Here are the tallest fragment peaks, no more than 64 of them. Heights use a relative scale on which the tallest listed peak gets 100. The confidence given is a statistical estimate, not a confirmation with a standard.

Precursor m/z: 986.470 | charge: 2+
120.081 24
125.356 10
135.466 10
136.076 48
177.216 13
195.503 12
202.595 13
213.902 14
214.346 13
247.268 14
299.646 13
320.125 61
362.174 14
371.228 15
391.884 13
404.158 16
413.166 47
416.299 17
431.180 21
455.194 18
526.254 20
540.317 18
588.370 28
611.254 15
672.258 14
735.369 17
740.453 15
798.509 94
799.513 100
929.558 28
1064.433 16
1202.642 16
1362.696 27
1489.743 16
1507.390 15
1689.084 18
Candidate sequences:
1. FGDYQC(cam)NSAMPISQLLK: 0.90
Modifications: carbamidomethylation on C6
Molecular formula: C86H134N22O27S2
Calculated monoisotopic mass: 1970.9230 Da
Explained intensity: 38%
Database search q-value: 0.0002
Observed mass: 1970.925 Da
Residues the ladder does not order: F1-D3, C6-A9, P11-I12, S13-K17
Assignments: immonium F (120.081), immonium Y (136.076), b3+ (320.125), int. NSAM (404.158), y5+ (588.370), b5+ (611.254), y7+ (798.509), y8+ (929.558), y13+ (1489.743)

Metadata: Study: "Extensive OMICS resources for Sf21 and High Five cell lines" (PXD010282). Species in the dataset: Spodoptera frugiperda and Trichoplusia ni. The sample: strain: High Five; material: cells; extract: tryptic peptides, high pH reversed-phase prefractionated; method: MaxQuant Andromeda peak list, HCD FTMS. Digestion: trypsin. Fragment m/z values are singly charged equivalents where a charge could be assigned, and as recorded otherwise.